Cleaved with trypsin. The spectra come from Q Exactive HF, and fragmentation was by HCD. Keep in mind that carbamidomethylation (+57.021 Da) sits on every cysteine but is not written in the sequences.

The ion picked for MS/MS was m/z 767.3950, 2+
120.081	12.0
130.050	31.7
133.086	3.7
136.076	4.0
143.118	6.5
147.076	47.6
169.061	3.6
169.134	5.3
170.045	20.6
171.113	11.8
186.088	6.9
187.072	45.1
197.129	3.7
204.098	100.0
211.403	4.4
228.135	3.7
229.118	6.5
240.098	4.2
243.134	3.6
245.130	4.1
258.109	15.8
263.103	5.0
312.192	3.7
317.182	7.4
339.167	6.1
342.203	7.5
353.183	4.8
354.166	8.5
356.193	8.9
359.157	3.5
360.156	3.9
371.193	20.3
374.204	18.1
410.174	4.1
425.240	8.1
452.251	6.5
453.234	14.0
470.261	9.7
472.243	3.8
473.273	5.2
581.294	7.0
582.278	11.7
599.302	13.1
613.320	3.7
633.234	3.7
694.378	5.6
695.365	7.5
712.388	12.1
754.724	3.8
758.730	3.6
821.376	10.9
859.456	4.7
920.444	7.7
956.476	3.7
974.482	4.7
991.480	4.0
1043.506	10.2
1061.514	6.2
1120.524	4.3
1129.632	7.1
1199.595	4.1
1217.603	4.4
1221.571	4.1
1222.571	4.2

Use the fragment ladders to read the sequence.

Precursor neutral mass is 1532.775 Da (m/z 767.3950, charge state 2+).

For the y series, read from the C-terminus and start from water plus a proton (19.018):
y1 147.076: +128.058 = Q
y2 204.098: +57.022 = G
y3 317.182: +113.084 = L/I
y4 374.204: +57.022 = G
y5 473.273: +99.069 = V
Taking the last y ion from MH+ leaves 1060.51 = a gap that this step does not resolve

b ions read from the N-terminal end; the starting point is a proton (1.007):
b2 258.109: +257.102 = possibly A + W, or C(+57.02) + P, or E + Q (order not shown)
b3 371.193: +113.084 = L/I
b4 470.261: +99.068 = V
b5 599.302: +129.041 = E
b6 712.388: +113.086 = L/I
b7 859.456: +147.068 = F
b8 974.482: +115.026 = D
b9 1061.514: +87.032 = S
b? 1217.603: +156.089 = possibly R, or G + V (order not shown)
From the final b ion to the full peptide (MH+, water subtracted): 298.17 = a gap that this step does not resolve

Reading, N- to C-terminus: [257.102 Da]LVELFDSVGLGQ (unresolved stretches are given as masses). Any L could be I.

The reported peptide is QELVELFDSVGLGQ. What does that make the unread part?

257.102 Da is QE, whose residues add up to 257.101.
The peptide's calculated mass is 1532.772 Da.

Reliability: almost certain
Fragment matches:
immonium F 120.081
y1-NH3 130.050
int GL-CO 143.118
y1 147.076
int GL 171.113
y2-H2O 186.088
y2-NH3 187.072
y2 204.098
int GLG 228.135
int VE 229.118
b2-H2O 240.098
int EL 243.134
b2 258.109
int FD 263.103
y3 317.182
int ELV 342.203
b3-H2O 353.183
b3-NH3 354.166
y4-H2O 356.193
int DSVG 359.157
b3 371.193
y4 374.204
b4-H2O 452.251
b4-NH3 453.234
b4 470.261
y5 473.273
b5-H2O 581.294
b5-NH3 582.278
b5 599.302
b6-H2O 694.378
b6-NH3 695.365
b6 712.388
b7 859.456
b8-H2O 956.476
b8 974.482
b9-H2O 1043.506
b9 1061.514
b11-H2O 1199.595
b11 1217.603